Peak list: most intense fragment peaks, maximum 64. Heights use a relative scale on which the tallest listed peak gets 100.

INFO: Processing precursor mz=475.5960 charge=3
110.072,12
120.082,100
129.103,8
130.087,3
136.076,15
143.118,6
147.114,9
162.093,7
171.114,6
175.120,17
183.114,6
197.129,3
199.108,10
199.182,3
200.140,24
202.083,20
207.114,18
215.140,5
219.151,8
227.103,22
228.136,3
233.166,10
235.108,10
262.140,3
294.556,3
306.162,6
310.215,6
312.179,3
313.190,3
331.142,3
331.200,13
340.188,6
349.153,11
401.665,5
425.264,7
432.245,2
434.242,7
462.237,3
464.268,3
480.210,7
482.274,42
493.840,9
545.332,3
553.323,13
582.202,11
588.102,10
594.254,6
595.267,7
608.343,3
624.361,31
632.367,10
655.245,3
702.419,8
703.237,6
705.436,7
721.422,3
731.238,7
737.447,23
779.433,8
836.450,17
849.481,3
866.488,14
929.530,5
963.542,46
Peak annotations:
* 175.120 = y1
* 312.179 = y2
* 425.264 = y3
* 553.323 = y4
* 624.361 = y5
* 737.447 = y6
* 866.488 = y7
* 963.542 = y8
* 482.274 = y8²⁺
* 235.108 = b2
* 349.153 = b3
* 462.237 = b4
* 331.142 = b3-H2O
* 207.114 = a2
* 434.242 = a4
* 199.108 = int PE-CO
* 200.140 = int NI-CO
* 202.083 = int SN
* 227.103 = int PE
* 228.136 = int NI
* 313.190 = int IAQ
* 340.188 = int IPE
* 110.072 = immonium H
* 120.082 = immonium F
ID: FSNIPEIAQLHR
How sure: 99%
Close rivals: -
Modifications: none; Formula: C64H101N19O18; Precursor error: +6.3 ppm; Taxon: Homo sapiens; Measured neutral mass: 1423.766 Da

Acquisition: The origin of the sample is Homo sapiens. Ion dissociation was performed by HCD.